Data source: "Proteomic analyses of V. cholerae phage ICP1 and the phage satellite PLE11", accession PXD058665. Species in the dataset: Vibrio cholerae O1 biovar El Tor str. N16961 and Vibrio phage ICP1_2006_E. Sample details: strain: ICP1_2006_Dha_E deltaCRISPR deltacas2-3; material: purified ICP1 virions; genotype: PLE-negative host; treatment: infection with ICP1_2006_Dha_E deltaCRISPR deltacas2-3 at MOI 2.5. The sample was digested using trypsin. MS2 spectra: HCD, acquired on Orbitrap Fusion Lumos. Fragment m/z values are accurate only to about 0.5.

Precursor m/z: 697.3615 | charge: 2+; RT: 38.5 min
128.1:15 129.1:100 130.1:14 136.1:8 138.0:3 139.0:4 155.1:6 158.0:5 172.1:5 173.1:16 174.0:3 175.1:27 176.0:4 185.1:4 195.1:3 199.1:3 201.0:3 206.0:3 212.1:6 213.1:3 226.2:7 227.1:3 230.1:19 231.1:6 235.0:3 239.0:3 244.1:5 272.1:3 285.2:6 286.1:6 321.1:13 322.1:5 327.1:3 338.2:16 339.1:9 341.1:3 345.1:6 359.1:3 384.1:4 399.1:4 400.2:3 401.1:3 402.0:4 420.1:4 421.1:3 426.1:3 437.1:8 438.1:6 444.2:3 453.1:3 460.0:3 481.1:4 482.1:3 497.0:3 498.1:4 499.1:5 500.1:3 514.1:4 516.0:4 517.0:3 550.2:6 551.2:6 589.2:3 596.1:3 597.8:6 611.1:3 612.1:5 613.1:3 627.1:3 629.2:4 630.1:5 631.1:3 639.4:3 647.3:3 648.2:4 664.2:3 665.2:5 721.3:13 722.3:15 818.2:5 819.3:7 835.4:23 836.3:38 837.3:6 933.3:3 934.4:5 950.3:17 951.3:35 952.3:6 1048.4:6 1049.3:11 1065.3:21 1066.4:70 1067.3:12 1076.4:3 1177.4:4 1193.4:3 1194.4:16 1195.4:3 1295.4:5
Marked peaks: 136.1 imm. Y; 158.0 y1-NH3; 173.1 a2; 175.1 y1; 201.0 b2; 321.1 y2-NH3; 338.2 y2; 420.1 y3-NH3; 426.1 b4-H2O; 437.1 y3; 444.2 b4; 550.2 y4; 647.3 y5-NH3; 664.2 y5; 721.3 y6; 835.4 y7; 950.3 y8; 1048.4 y9-NH3; 1065.3 y9; 1193.4 y10
Candidate: VTKDDNGNLVYR (99%)
Modified residues: none | Protein: Uncharacterized protein ORF125 (ORF125, F1D1E8) | Protein positions: 174-185